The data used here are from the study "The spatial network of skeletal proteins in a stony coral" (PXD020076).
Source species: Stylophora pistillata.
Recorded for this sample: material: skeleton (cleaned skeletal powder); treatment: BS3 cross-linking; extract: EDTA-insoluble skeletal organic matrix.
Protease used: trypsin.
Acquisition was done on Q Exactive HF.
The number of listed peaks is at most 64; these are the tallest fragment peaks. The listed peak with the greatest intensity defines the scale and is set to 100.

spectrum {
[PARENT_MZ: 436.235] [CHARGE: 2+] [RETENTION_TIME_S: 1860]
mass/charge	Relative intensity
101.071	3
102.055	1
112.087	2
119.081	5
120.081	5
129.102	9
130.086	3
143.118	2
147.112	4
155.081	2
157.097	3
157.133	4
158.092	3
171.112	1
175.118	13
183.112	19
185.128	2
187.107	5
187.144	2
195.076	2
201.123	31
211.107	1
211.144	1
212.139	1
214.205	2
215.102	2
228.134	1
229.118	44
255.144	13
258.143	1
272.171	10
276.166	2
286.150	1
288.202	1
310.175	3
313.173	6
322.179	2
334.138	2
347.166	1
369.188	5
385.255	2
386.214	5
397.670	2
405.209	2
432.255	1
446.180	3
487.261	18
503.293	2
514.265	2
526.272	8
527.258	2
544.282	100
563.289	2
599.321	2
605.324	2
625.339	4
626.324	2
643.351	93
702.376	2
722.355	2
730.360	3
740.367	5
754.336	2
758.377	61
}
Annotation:
175.118 → y1 +R
272.171 → y2 +P
386.214 → y3 +N
487.261 → y4 +T
544.282 → y5 +G
643.351 → y6 +V
322.179 → y6++
758.377 → y7 +N(+0.98)
229.118 → b2 +LN(+0.98)
158.092 → y1-NH3
255.144 → y2-NH3
369.188 → y3-NH3
526.272 → y5-H2O
527.258 → y5-NH3
625.339 → y6-H2O
626.324 → y6-NH3
313.173 → y6-H2O++
740.367 → y7-H2O
211.107 → b2-H2O
310.175 → b3-H2O
201.123 → a2
129.102 → int. VG-CO
157.097 → int. VG
187.107 → int. N(+0.98)V-CO
215.102 → int. N(+0.98)V
258.143 → int. VGT
112.087 → imm. R-NH3
Best match: LN(+0.98)VGTNPR
Confidence in the match: 99%
PTMs: deamidation on N2; Formula: C36H62N12O13; Calculated mass: 870.4559 Da; Share of listed intensity explained: 83%; Bond coverage: 7 of 7; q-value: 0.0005